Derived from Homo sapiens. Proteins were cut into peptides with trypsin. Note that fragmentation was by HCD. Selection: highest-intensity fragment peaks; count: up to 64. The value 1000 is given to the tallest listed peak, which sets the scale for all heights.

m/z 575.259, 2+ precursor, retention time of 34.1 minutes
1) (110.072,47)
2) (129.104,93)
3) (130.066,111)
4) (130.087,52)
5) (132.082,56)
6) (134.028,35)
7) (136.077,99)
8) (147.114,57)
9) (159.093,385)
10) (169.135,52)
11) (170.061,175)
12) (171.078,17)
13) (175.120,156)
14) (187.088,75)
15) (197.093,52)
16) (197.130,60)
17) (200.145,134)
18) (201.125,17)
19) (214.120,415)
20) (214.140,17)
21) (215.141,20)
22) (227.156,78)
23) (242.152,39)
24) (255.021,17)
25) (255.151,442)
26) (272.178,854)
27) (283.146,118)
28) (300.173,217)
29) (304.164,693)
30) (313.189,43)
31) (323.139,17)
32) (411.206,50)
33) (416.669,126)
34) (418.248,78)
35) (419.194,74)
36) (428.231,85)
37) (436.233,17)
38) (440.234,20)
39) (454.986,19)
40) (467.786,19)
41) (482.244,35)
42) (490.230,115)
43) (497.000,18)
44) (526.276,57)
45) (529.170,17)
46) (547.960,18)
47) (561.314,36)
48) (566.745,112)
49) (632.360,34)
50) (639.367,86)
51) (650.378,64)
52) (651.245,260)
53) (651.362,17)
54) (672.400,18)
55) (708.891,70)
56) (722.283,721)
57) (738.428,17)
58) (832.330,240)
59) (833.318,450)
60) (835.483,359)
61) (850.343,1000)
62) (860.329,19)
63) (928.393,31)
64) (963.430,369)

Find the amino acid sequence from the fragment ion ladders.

Charge 2+ and m/z 575.259 put the neutral mass of the precursor at 1148.503 Da.

Beginning at water plus a proton (19.018), read the y ions from the C-terminus:
y1 175.120: +156.102 = R
y2 304.164: +129.044 = E
y3 419.194: +115.030 = D
y4 490.230: +71.036 = A
y? 850.343: +360.113 = a stretch that the mass alone does not identify
y? 963.430: +113.087 = L/I
From the final y ion to the whole peptide (MH+): 186.08 = W

Sequence with mass gaps: WL<gap 360.113>ADER. Read L as L or I.

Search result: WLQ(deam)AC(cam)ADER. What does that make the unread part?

- Q(deam)AC(cam): calculated 360.110, observed 360.113
The peptide's calculated mass is 1148.492 Da.

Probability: 0.99
Interpreted peaks:
- 159.093: imm. W
- 175.120: y1
- 272.178: a2
- 300.173: b2
- 304.164: y2
- 411.206: b3-H2O
- 416.669: y7-H2O²⁺
- 419.194: y3
- 482.244: b4-H2O
- 490.230: y4
- 566.745: p-NH3²⁺
- 832.330: y7-H2O
- 833.318: y7-NH3
- 850.343: y7
- 963.430: y8